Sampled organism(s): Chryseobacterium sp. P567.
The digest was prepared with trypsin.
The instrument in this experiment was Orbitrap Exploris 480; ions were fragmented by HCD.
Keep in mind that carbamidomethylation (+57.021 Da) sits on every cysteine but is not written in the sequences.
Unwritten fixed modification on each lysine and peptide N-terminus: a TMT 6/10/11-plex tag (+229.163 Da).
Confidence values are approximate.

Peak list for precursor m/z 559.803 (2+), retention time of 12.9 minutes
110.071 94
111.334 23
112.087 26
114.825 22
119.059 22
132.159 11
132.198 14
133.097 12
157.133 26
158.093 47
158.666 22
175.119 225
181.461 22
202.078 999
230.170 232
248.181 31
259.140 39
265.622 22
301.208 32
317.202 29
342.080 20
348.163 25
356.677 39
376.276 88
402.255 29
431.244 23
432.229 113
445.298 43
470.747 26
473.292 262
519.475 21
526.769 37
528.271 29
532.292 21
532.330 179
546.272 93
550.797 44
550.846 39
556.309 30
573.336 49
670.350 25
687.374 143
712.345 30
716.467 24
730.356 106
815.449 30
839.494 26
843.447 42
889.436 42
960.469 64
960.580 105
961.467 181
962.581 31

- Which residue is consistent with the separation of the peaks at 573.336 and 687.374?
  Subtraction gives 114.038, which matches the residue mass of asparagine (N) (114.043).

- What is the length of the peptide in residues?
  8 residues long.

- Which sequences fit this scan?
  SDNPSITR
How sure: 98%
Also possible: n/a

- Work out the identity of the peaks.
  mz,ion
175.119,y1 +R
573.336,y5
687.374,y6 +N
317.202,b1 +S
432.229,b2 +D
546.272,b3 +N
730.356,b5 +PS
843.447,b6 +I
158.093,y1-NH3
259.140,y2-NH3
556.309,y5-NH3
670.350,y6-NH3
712.345,b5-H2O
815.449,a6
550.797,prec-H2O++
112.087,R-NH3 immonium
230.170,tag ion

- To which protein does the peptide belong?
  ATP-dependent Clp protease ATP-binding subunit ClpX (AOB46_17480, A0A0N0ZTW7, Chryseobacterium indologenes), residues 187 to 194; the same sequence is also encoded elsewhere (other genes: 3).

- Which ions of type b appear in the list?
  b1, b2, b3, b5 and b6.

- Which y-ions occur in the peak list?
  y1, y5 and y6.

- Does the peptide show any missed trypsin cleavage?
  No, none.